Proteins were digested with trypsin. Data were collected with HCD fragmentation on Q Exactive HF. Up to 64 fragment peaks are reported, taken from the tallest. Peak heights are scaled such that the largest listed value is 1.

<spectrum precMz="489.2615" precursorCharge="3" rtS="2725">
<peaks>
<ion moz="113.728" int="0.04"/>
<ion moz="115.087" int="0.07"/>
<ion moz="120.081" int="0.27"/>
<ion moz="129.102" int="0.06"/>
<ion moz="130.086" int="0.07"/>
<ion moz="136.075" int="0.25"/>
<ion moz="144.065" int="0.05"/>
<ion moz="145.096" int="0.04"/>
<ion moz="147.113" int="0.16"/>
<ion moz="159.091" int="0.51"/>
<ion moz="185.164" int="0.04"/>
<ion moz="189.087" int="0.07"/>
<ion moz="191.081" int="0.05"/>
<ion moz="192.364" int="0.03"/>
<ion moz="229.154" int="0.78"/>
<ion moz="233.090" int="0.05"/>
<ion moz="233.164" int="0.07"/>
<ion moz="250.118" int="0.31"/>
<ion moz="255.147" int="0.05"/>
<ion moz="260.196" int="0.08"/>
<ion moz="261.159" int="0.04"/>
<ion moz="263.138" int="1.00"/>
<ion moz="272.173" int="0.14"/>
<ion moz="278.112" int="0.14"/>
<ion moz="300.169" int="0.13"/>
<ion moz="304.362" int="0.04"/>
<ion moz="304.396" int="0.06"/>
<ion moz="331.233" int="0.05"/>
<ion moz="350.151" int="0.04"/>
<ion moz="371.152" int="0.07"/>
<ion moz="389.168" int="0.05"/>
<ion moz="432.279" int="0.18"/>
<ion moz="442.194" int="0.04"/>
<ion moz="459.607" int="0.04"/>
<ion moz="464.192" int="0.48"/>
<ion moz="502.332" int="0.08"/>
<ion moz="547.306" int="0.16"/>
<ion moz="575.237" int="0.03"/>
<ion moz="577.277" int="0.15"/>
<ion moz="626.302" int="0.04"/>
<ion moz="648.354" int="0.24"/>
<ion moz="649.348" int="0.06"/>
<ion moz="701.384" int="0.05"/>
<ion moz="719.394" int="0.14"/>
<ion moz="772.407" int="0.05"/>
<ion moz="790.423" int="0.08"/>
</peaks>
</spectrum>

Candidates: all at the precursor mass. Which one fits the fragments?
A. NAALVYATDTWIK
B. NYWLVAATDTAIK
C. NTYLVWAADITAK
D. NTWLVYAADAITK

B (NYWLVAATDTAIK).

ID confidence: confident
Peaks accounted for: y1-H2O+ = 129.102, y1-NH3+ = 130.086, imm. Y = 136.075, y1+ = 147.113, imm. W = 159.091, a2+ = 250.118, y2+ = 260.196, WL-CO internal = 272.173, b2+ = 278.112, WL internal = 300.169, y3+ = 331.233, YW internal = 350.151, ATDT internal = 389.168, y4+ = 432.279, b3+ = 464.192, y5+ = 547.306, b4+ = 577.277, y6+ = 648.354, y7-H2O+ = 701.384, y7+ = 719.394, y8-H2O+ = 772.407, y8+ = 790.423